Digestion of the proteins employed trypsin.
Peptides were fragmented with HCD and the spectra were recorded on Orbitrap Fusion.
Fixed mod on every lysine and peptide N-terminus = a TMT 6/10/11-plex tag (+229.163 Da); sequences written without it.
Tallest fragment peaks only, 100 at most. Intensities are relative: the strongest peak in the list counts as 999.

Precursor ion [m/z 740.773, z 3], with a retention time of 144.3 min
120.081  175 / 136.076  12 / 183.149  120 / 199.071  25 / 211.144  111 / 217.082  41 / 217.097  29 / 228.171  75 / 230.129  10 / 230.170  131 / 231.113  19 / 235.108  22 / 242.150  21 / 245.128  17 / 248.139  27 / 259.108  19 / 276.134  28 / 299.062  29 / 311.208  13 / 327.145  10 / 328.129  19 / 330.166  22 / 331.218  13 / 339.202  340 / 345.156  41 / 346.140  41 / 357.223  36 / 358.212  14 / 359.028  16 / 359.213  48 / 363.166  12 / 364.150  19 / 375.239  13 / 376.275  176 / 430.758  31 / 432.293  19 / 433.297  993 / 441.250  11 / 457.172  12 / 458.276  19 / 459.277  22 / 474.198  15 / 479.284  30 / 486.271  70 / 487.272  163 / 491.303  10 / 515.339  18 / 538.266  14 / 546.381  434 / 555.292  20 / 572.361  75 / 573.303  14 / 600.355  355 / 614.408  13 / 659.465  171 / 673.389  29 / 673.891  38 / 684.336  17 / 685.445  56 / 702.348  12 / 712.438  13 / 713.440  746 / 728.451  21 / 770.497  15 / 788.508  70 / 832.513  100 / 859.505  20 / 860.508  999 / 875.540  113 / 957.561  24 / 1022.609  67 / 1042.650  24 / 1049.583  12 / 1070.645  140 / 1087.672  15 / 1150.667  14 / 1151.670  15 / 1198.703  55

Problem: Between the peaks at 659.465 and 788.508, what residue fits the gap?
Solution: gap=129.043; residue=glutamate (E); residue mass=129.043

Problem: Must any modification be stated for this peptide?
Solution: Modifications to report: none.

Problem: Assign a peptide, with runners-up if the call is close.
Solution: EQLLFPLQFSELLGK - 0.99

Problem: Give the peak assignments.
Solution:
376.28	y1
433.30	y2
546.38	y3
659.47	y4
788.51	y5
875.54	y6
1022.61	y7
1150.67	y8
359.21	b1
487.27	b2
600.36	b3
713.44	b4
860.51	b5
957.56	b6
1070.65	b7
1198.70	b8
770.50	y5-H2O
331.22	a1
459.28	a2
572.36	a3
685.45	a4
832.51	a5
1042.65	a7
183.15	PL-CO internal
199.07	SE-H2O internal
211.14	PL internal
217.08	SE internal
217.10	FS-H2O internal
235.11	FS internal
242.15	QL internal
245.13	FP internal
248.14	QF-CO internal
276.13	QF internal
330.17	SEL internal
339.20	PLQ internal
345.16	QFS-H2O internal
346.14	FSE-H2O internal
358.21	LFP internal
363.17	QFS internal
364.15	FSE internal
486.27	FPLQ internal
573.30	PLQFS internal
702.35	PLQFSE internal
120.08	immonium F
230.17	intact tag
1151.67	y8 isotope